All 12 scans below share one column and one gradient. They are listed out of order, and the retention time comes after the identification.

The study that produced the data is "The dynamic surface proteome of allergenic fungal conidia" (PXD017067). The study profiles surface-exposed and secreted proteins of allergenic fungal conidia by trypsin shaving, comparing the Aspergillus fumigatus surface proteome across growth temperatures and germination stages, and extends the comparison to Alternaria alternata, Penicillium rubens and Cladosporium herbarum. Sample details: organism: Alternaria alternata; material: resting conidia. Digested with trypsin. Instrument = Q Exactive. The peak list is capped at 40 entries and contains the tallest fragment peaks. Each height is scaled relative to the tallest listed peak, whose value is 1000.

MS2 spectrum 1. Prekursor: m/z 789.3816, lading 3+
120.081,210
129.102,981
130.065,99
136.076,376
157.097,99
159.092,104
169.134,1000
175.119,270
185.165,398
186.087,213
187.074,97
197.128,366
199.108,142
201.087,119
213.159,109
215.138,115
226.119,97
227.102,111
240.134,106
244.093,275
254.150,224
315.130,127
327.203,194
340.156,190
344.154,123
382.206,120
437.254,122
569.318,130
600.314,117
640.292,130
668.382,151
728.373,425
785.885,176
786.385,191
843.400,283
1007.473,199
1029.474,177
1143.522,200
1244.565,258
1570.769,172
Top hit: GVPVGQEEPTKTNWDQYYVR - very high
Peak annotations:
a2	129.102
imm Y	136.076
b2	157.097
imm W	159.092
internal VP-CO	169.134
y1	175.119
internal GQ	186.087
internal VP	197.128
internal PT	199.108
internal EP	227.102
internal DQ	244.093
b3	254.150
internal GQE	315.130
internal PTK	327.203
internal PVGQ	382.206
y3	437.254
y4	600.314
internal PVGQEE	640.292
y5	728.373
y12^2	785.885
y12^2+i	786.385
y6	843.400
y16^2	1007.473
y7	1029.474
y8	1143.522
y9	1244.565
y12	1570.769
Eluted at 33.4 min

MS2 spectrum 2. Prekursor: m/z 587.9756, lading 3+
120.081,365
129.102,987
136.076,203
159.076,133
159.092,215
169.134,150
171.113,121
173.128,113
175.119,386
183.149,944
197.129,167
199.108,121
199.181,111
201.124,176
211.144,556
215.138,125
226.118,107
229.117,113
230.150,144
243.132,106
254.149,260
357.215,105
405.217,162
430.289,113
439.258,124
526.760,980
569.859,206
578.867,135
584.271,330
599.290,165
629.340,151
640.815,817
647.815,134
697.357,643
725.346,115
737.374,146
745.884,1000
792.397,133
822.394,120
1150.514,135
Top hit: ASLPLLDNEYSERVR - very high
Peak annotations:
imm Y	136.076
b2	159.076
internal SL-CO	173.128
y1	175.119
internal LP-CO	183.149
internal SL	201.124
internal LP	211.144
internal LD	229.117
b3-H2O	254.149
y6^2	405.217
y3	430.289
internal PLLD	439.258
y8^2	526.760
y9^2	584.271
y5-NH3	629.340
y10^2	640.815
y11^2	697.357
y12-NH3^2	737.374
y12^2	745.884
y6-NH3	792.397
y9-NH3	1150.514
Eluted at 34.9 min

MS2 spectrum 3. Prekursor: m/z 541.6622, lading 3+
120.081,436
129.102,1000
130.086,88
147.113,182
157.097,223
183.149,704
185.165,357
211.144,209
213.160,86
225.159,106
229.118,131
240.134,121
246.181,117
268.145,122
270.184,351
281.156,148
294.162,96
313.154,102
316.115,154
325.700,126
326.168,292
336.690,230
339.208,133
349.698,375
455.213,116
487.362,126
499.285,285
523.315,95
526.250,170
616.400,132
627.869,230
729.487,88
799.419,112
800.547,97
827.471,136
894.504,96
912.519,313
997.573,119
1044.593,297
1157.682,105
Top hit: GVIVPLDEAIEKLVK - very high
Peak annotations:
a2	129.102
y1-NH3	130.086
y1	147.113
b2	157.097
y2	246.181
b3	270.184
internal DEA	316.115
internal PLDE	455.213
y4	487.362
internal PLDEA	526.250
y5	616.400
y11^2	627.869
y6	729.487
y9	1044.593
y10	1157.682
Eluted at 46.7 min

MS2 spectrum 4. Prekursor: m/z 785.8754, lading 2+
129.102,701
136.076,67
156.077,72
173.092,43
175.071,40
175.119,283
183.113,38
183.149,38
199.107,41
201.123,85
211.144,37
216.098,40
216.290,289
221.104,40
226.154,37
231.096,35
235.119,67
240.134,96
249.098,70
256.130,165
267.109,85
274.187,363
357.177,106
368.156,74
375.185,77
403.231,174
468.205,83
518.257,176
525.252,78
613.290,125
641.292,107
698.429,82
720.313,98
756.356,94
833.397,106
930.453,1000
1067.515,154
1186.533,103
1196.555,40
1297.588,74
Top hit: SSVTEHPLSDDEVR - high
Peak annotations:
b2	175.071
y1	175.119
internal VT-H2O	183.113
internal PL-CO	183.149
internal VT	201.123
internal PL	211.144
internal TE	231.096
internal HP	235.119
internal EH-H2O	249.098
b3-H2O	256.130
internal EH	267.109
y2	274.187
b4-H2O	357.177
internal TEH	368.156
b4	375.185
y3	403.231
y4	518.257
y9-H2O^2	525.252
a6	613.290
b6	641.292
y6	720.313
y7	833.397
y8	930.453
y9	1067.515
y10	1196.555
y11	1297.588
Eluted at 17.6 min

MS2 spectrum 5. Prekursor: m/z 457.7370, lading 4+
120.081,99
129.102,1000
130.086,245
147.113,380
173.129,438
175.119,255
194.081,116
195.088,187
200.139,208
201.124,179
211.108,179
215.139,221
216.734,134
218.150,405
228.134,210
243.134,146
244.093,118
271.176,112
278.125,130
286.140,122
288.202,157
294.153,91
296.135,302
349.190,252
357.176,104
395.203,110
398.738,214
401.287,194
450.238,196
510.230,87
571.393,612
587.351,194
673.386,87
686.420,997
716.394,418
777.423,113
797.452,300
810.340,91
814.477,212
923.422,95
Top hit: TGHVDGENLKVDLTMAK - very high
Peak annotations:
y1-H2O	129.102
y1-NH3	130.086
y1	147.113
y2-H2O	200.139
y2-NH3	201.124
y2	218.150
b3-H2O	278.125
b3	296.135
y3	349.190
internal ENL	357.176
b4	395.203
y4	450.238
b5	510.230
y7	777.423
b8	810.340
b9	923.422
Eluted at 25.2 min

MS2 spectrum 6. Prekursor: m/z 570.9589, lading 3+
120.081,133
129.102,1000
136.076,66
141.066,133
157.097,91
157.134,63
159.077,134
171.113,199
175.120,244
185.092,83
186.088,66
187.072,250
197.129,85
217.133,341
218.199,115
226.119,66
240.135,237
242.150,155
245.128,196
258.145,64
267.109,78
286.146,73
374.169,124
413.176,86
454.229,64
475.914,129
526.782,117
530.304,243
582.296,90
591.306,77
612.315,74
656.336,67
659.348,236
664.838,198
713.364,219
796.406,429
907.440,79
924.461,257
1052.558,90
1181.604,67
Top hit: ADVPFEKQHENIQR - very high
Peak annotations:
imm F	120.081
a2	159.077
y1	175.120
b2	187.072
internal VP	197.129
internal PF-CO	217.133
internal IQ	242.150
internal PF	245.128
a3	258.145
internal HE	267.109
internal PFE	374.169
y11^3	475.914
y8^2	526.782
y4	530.304
y9-H2O^2	582.296
y9^2	591.306
y5	659.348
y10^2	664.838
y11^2	713.364
y6	796.406
y7-NH3	907.440
y7	924.461
y8	1052.558
y9	1181.604
Eluted at 16.7 min

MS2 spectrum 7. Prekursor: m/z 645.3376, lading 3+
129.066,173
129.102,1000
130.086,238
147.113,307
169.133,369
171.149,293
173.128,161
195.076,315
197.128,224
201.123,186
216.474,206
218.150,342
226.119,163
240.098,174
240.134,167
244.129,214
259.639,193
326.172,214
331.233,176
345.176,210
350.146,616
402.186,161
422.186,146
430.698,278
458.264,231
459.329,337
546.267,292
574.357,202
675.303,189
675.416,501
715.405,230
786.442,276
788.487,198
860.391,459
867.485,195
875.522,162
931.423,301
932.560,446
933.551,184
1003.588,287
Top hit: PDHPVEQGAAGSLTDKIAK - very high
Peak annotations:
internal GA	129.066
y1-H2O	129.102
y1-NH3	130.086
y1	147.113
internal PV-CO	169.133
b2-H2O	195.076
internal PV	197.128
y2-NH3	201.123
y2	218.150
internal DK	244.129
internal PVE	326.172
y3	331.233
internal TDK	345.176
b3	350.146
b7^2	402.186
b8-NH3^2	422.186
b8^2	430.698
y9-NH3^2	458.264
y4	459.329
b5	546.267
y5	574.357
b6	675.303
y7	788.487
b8	860.391
y8	875.522
b9	931.423
y10	1003.588
Eluted at 20.0 min

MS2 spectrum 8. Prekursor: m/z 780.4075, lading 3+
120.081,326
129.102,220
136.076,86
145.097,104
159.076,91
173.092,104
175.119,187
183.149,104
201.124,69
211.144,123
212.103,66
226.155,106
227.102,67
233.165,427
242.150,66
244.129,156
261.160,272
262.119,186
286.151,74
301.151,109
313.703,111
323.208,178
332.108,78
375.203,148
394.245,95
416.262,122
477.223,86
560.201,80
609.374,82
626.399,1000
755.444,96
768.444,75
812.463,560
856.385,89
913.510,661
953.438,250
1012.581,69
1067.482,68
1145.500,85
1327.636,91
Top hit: IFNPPKAPMTDDVTGEPLIQR - very high
Peak annotations:
imm F	120.081
internal TG	159.076
y1	175.119
internal PL-CO	183.149
internal VT	201.124
internal PL	211.144
internal NP	212.103
internal PK	226.155
internal EP	227.102
a2	233.165
internal IQ	242.150
b2	261.160
internal FN	262.119
y2-NH3	286.151
y5^2	313.703
internal PPK	323.208
internal TDD	332.108
b3	375.203
internal PPKA	394.245
y3	416.262
internal PMTDD	560.201
y5-NH3	609.374
y5	626.399
y6	755.444
b7	768.444
y7	812.463
y8	913.510
y9	1012.581
b12	1327.636
Eluted at 37.8 min

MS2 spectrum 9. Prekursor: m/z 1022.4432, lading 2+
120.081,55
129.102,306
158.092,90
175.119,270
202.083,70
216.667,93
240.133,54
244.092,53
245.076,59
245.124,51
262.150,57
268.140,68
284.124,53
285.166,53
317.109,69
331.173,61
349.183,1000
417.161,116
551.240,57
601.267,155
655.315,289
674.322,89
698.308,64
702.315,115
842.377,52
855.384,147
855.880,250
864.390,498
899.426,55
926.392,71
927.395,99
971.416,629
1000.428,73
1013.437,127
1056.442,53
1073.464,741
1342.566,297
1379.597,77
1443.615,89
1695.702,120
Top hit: SNDQRTPGDFGGNFSDSSR - very high
Peak annotations:
imm F	120.081
y1-NH3	158.092
y1	175.119
b2	202.083
internal DQ	244.092
y2-NH3	245.124
y2	262.150
internal QR	285.166
b3	317.109
y3-H2O	331.173
y3	349.183
y5	551.240
b5	601.267
a6	674.322
y6	698.308
b6	702.315
y16-H2O^2	855.384
y16-NH3^2	855.880
y16^2	864.390
y9	926.392
b9	971.416
p-H2O^2	1013.437
y10-NH3	1056.442
y10	1073.464
y13	1342.566
y14	1443.615
b16	1695.702
Eluted at 21.2 min

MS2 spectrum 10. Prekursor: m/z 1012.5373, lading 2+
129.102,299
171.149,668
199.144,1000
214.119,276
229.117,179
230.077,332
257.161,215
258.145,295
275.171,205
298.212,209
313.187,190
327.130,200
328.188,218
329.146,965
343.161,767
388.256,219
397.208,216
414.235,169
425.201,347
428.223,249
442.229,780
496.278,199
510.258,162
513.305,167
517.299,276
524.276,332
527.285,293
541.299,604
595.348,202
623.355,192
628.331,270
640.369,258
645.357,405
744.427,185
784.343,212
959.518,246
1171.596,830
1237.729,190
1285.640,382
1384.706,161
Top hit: VVVNDLVNPDNTVQEIQK - very high
Peak annotations:
y1-H2O	129.102
a2	171.149
b2	199.144
internal VN	214.119
internal DL	229.117
internal ND	230.077
y2-H2O	257.161
y2-NH3	258.145
y2	275.171
b3	298.212
internal VVN	313.187
internal NPD	327.130
internal DLV	328.188
internal VND	329.146
internal NDL	343.161
y3	388.256
internal VNDL	442.229
b5-NH3	510.258
y4	517.299
b5	527.285
y5-NH3	628.331
b6	640.369
y5	645.357
y6	744.427
y8	959.518
y10	1171.596
y11	1285.640
y12	1384.706
Eluted at 38.6 min

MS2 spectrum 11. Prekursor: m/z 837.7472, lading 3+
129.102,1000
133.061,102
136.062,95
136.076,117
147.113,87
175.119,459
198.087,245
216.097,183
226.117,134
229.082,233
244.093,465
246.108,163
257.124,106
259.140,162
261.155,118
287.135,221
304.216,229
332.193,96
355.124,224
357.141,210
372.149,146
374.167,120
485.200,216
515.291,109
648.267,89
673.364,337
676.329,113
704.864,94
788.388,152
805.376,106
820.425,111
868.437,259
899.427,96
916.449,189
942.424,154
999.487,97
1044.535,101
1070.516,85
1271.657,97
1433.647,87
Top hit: [Acetyl]-ADQQYKPTEHGGLKQDGTPDKR - very high
Peak annotations:
imm Y	136.076
y1	175.119
b2	229.082
b3	357.141
internal DQQ	372.149
b4	485.200
y4	515.291
b5	648.267
y6	673.364
y13^2	704.864
y7	788.388
y16^2	868.437
y8-NH3	899.427
y8	916.449
y9	1044.535
y12	1271.657
Eluted at 14.4 min

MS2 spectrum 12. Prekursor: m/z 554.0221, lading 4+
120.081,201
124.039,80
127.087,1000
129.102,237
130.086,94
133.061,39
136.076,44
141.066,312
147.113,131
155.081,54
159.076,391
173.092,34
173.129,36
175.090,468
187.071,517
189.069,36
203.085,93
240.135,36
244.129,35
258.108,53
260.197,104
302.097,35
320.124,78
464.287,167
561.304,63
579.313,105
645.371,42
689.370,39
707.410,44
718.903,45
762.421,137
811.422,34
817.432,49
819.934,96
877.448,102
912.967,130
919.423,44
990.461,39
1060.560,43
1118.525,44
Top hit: AMGEADDSFNRLAQKDGFLK - very high
Peak annotations:
imm F	120.081
y1-H2O	129.102
y1-NH3	130.086
y1	147.113
a2	175.090
b2	203.085
internal GEA	258.108
y2	260.197
internal ADD	302.097
internal DGF	320.124
y4	464.287
y5-H2O	561.304
y5	579.313
y11^2	645.371
y6	707.410
y12^2	718.903
y13^2	762.421
y14-NH3^2	811.422
y14^2	819.934
y15^2	877.448
y16^2	912.967
Eluted at 33.9 min